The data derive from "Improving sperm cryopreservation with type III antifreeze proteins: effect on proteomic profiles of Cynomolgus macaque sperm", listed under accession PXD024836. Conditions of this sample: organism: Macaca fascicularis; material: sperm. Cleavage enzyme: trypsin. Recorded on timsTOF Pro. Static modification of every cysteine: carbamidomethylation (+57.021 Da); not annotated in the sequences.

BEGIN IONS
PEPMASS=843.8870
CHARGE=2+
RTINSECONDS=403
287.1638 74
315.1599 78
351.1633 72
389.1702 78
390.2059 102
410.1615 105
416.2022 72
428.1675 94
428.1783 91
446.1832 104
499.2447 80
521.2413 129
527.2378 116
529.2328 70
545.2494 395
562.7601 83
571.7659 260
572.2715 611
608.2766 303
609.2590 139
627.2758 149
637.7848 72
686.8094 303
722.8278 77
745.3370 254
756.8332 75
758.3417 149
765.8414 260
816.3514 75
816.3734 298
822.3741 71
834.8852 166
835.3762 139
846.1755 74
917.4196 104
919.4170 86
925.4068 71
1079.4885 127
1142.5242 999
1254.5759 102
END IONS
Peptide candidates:
1) GVSATEPQTAHSMTNR - 99%
PTMs: none | Calculated mass: 1685.7791 Da | Share of listed intensity explained: 66% | Observed mass: 1685.759 Da
Peak assignments: y3 at 390.2059 | y4 at 521.2413 | y5 at 608.2766 | y6 at 745.3370 | y7 at 816.3734 | y8 at 917.4196 | y10 at 1142.5242 | y10++ at 571.7659 | y12++ at 686.8094 | y14++ at 765.8414 | b4 at 315.1599 | b6 at 545.2494 | b11 at 1079.4885 | b15++ at 756.8332 | y10-H2O++ at 562.7601 | y11-H2O++ at 627.2758 | b6-H2O at 527.2378 | b10-NH3 at 925.4068 | p-H2O++ at 834.8852 | p-NH3++ at 835.3762